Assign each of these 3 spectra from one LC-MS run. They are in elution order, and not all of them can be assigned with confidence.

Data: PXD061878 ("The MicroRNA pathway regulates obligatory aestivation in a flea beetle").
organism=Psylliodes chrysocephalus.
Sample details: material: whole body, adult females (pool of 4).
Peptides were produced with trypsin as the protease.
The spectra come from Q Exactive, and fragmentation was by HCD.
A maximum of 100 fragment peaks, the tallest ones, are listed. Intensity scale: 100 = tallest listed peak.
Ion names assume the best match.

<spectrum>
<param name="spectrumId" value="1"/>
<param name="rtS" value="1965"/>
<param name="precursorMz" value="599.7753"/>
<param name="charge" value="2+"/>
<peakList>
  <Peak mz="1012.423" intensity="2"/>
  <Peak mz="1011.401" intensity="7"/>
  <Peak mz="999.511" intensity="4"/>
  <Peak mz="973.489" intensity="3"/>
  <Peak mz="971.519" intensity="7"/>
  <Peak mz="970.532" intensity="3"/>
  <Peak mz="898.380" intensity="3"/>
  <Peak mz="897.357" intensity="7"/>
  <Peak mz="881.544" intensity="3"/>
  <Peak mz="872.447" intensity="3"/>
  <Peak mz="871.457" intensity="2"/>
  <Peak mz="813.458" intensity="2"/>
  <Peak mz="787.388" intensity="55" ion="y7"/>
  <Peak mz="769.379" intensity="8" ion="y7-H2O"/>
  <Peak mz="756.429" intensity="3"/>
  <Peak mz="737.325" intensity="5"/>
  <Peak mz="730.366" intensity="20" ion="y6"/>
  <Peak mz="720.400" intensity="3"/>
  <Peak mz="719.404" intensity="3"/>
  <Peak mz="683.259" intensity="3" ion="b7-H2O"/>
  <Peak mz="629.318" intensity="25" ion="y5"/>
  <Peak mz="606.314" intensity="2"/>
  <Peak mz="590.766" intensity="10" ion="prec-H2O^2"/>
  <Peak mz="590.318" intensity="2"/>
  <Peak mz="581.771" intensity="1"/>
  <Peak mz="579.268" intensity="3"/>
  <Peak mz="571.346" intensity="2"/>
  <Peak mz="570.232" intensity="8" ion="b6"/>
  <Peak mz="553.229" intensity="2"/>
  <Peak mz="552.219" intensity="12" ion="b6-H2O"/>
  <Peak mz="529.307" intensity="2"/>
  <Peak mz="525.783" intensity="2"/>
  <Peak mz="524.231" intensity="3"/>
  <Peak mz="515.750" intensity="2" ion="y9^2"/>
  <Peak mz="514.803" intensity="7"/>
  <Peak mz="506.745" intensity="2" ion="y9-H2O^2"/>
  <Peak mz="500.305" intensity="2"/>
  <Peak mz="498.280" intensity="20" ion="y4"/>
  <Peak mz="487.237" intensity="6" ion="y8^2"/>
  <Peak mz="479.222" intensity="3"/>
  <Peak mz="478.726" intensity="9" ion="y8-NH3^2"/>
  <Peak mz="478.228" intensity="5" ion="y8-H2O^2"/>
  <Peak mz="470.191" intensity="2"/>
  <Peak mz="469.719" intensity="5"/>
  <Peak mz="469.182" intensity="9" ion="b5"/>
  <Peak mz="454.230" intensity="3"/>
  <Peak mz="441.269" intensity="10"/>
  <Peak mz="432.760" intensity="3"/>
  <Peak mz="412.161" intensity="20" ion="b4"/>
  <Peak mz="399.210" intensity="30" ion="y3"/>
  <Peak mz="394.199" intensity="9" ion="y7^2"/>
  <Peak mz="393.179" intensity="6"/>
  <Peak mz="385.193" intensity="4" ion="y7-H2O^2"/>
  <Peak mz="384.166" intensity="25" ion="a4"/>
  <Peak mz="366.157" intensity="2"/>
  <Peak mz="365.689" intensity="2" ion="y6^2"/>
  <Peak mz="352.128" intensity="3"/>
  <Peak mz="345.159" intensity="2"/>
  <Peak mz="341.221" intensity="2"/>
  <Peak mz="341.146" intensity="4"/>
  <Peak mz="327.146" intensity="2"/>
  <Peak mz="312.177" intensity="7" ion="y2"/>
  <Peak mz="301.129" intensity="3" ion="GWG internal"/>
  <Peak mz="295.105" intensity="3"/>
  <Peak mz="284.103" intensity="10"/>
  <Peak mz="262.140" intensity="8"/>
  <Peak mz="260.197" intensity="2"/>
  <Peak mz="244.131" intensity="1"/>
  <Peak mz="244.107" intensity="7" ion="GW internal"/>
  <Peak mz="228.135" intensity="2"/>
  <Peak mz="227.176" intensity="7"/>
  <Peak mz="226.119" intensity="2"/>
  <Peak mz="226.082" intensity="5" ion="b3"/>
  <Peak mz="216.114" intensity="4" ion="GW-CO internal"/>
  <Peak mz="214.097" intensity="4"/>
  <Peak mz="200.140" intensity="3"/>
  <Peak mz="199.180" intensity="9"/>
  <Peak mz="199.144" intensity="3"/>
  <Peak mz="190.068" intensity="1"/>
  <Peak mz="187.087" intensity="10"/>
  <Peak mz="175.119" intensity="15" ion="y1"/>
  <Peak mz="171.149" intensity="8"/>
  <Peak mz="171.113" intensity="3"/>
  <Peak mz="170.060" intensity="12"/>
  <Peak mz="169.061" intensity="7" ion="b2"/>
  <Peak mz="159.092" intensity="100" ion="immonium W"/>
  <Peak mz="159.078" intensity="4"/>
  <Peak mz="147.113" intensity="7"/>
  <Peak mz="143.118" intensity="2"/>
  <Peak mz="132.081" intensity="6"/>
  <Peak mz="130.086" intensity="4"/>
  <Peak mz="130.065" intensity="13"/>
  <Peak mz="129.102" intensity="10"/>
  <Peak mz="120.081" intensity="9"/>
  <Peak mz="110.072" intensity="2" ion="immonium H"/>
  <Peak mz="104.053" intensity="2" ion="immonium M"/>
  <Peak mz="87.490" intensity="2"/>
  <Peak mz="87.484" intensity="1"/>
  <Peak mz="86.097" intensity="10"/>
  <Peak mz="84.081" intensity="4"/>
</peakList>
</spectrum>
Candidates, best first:
1. AN[Ammonia-loss]GWGTMVSHR (0.75)
2. anything else (0.25)

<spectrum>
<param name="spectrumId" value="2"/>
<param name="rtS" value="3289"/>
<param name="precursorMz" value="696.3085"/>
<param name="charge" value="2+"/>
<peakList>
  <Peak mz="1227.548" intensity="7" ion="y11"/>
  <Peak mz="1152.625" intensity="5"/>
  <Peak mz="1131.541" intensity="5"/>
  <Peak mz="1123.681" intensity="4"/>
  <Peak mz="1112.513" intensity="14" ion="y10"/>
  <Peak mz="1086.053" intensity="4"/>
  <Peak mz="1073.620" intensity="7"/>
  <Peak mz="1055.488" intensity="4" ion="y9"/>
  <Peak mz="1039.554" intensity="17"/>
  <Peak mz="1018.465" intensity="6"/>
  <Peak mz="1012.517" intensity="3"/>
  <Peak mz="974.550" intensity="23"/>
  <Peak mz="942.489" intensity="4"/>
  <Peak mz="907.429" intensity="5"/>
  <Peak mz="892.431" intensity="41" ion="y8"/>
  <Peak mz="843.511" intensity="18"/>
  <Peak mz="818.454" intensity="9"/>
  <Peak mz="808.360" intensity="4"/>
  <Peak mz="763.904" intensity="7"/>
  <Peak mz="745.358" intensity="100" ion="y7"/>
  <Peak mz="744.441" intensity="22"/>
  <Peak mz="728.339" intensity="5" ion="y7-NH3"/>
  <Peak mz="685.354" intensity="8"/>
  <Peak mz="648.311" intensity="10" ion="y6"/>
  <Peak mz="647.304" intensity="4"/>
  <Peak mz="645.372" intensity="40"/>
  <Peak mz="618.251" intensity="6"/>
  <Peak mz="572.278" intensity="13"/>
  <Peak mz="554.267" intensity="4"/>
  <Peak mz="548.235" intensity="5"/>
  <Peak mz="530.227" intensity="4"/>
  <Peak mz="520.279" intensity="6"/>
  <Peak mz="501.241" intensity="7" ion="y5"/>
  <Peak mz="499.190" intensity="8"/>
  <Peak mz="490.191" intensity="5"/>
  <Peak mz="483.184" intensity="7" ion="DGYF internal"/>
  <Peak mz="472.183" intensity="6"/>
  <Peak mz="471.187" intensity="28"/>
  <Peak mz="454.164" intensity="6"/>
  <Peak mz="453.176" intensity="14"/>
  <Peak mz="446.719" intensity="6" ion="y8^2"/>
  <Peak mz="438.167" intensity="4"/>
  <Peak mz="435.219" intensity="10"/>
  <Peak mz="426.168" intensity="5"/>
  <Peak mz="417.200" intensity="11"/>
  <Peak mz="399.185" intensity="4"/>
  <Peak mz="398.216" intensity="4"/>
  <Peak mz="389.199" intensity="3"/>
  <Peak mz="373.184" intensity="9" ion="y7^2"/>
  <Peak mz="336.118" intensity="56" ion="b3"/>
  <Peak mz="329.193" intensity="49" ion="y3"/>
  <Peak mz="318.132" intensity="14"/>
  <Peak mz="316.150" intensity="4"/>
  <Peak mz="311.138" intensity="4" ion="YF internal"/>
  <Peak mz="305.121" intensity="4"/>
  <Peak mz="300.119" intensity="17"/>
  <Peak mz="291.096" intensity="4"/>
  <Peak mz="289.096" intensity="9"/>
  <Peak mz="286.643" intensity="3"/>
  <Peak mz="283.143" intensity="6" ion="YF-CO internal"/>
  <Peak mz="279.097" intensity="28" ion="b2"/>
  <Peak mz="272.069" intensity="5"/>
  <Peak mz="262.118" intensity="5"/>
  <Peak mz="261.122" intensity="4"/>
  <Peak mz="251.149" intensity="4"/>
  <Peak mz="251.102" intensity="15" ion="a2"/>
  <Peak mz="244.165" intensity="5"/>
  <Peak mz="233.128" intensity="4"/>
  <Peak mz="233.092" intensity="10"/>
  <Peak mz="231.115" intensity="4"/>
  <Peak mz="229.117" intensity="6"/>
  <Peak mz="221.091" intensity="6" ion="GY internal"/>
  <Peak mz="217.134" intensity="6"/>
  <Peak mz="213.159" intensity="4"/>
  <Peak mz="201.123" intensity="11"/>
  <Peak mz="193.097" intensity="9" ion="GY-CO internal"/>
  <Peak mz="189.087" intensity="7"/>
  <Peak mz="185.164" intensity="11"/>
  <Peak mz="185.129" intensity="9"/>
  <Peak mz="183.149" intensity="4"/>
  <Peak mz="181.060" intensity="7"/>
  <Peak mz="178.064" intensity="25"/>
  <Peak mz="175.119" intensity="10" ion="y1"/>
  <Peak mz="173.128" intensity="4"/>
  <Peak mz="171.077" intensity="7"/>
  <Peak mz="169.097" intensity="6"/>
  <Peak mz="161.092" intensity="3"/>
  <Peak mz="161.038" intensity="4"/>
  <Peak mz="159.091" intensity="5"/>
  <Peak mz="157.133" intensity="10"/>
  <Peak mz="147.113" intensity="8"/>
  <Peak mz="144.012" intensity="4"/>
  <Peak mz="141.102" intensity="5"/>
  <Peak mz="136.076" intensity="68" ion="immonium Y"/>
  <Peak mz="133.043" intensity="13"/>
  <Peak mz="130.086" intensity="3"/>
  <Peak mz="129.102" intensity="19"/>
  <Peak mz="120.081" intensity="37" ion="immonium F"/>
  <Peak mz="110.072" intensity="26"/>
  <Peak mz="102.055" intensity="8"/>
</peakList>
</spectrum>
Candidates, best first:
1. YDGYFPFGDGPR picked at isotope +1 (0.99)
Taxon: Psylliodes chrysocephalus

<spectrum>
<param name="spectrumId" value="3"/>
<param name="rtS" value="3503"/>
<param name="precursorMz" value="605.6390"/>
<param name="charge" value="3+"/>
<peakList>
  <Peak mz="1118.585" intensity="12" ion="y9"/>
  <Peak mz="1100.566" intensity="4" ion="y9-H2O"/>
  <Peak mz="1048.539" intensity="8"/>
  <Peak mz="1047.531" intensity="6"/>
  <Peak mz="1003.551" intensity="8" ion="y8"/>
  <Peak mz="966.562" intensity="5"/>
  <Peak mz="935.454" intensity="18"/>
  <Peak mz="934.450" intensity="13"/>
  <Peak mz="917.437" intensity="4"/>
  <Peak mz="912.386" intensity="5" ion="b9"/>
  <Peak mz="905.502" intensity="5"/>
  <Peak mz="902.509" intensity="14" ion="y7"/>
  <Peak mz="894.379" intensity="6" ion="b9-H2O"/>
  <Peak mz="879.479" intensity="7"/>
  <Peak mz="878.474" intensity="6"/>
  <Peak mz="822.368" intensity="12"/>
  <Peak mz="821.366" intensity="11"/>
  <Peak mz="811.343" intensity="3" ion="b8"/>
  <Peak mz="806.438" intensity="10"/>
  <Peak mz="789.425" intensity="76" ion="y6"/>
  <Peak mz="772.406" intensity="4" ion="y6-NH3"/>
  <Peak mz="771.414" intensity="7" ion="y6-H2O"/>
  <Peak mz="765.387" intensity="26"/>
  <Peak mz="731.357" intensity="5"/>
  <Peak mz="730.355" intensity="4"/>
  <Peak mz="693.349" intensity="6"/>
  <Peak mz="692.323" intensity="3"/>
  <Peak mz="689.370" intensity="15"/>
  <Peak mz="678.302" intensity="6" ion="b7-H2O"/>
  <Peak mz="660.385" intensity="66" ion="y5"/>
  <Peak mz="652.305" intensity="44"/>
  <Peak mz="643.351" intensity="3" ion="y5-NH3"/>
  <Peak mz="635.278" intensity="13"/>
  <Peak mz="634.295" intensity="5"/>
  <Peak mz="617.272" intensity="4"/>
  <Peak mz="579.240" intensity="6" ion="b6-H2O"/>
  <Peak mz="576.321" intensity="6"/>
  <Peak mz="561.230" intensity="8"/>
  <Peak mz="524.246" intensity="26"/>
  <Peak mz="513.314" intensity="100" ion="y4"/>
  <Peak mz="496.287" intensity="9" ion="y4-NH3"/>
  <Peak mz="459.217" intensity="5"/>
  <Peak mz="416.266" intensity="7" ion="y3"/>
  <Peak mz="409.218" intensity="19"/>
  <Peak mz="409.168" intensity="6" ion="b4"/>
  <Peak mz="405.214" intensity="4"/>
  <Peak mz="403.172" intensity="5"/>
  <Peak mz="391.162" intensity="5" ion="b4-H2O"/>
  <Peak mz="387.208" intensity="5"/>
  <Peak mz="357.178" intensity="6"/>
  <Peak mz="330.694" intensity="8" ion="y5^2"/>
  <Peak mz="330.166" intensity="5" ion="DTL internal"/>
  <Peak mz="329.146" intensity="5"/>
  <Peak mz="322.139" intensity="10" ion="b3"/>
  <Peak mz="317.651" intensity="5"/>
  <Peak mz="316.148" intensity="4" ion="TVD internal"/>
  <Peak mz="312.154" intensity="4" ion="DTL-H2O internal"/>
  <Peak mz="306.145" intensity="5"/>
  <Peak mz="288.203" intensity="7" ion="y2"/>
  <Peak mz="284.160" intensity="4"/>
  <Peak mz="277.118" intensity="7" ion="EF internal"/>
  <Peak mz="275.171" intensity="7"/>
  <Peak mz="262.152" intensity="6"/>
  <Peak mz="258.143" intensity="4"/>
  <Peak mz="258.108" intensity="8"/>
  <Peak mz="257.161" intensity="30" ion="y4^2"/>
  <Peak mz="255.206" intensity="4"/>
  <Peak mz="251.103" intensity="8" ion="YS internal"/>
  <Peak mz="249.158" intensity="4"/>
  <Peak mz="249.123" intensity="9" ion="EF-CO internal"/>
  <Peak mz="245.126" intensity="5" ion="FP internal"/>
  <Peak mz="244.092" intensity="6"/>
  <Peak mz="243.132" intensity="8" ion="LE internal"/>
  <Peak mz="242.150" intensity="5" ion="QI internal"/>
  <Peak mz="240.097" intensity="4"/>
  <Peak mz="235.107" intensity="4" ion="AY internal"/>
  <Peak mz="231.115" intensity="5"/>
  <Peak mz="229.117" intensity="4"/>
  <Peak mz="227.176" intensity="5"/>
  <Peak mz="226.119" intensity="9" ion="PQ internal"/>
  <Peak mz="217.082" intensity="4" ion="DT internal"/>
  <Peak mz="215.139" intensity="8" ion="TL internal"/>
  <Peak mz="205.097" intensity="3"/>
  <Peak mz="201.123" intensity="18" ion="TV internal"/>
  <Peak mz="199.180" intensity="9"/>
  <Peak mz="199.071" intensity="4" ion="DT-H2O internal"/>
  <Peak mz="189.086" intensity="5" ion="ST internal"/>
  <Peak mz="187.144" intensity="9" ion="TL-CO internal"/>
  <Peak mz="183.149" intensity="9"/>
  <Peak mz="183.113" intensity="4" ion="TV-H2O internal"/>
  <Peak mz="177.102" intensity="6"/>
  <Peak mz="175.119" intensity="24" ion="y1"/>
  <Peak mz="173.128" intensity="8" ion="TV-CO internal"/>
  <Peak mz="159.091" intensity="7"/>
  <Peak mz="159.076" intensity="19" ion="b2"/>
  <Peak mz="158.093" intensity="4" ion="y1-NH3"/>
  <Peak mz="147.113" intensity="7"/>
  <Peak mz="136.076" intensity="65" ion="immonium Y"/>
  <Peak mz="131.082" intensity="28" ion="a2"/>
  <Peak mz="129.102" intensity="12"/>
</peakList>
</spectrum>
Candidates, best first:
1. SAYSSTVDTLEFPQIR picked at isotope +1 (0.99)
Taxon: Psylliodes chrysocephalus